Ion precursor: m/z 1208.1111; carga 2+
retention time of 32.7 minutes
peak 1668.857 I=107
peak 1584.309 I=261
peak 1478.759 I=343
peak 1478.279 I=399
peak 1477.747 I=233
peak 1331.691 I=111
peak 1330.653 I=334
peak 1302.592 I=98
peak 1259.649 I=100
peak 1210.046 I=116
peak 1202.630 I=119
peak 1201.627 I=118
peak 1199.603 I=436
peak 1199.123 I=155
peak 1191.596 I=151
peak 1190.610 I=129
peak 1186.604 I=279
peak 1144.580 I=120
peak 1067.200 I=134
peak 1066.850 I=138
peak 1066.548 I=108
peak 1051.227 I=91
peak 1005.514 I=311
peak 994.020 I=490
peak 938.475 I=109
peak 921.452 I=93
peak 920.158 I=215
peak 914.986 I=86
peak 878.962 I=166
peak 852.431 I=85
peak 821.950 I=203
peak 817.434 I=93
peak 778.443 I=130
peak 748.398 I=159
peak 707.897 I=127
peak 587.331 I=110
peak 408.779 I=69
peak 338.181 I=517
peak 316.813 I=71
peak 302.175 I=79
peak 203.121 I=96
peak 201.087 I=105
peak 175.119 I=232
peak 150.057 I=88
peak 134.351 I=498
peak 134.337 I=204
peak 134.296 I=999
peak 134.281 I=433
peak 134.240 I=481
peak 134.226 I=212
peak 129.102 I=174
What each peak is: 175.12 -> y1 +R | 338.18 -> y2 +Y | 748.40 -> y6 | 1477.75 -> y13 | 817.43 -> y14++ +R | 1005.51 -> y17++ +FTQ | 938.48 -> b7 | 921.45 -> b7-NH3 | 1199.60 -> parent-NH3++ | 1478.76 -> y13 M+1
First choice: YLEFTQRFPQSAQAPLAEYR (strong, 90%)
Modifications: none; Elemental formula: C111H163N29O32; Precursor error: +2.4 ppm; Share of listed intensity explained: 24%; Protein's organism: Akkermansia muciniphila; Residues the ladder does not order: Y1-E3, F4-Q6, F8-A14, P15-E18

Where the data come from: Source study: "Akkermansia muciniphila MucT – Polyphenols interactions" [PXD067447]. Material from Akkermansia muciniphila ATCC BAA-835 was analysed. Conditions of this sample: strain: MucT (ATCC BAA-835); material: cells; medium: basal medium; treatment: vehicle control; time: 12 h. Proteolytic enzyme: trypsin. Fragmentation was carried out by HCD, with Orbitrap Exploris 480 as the instrument.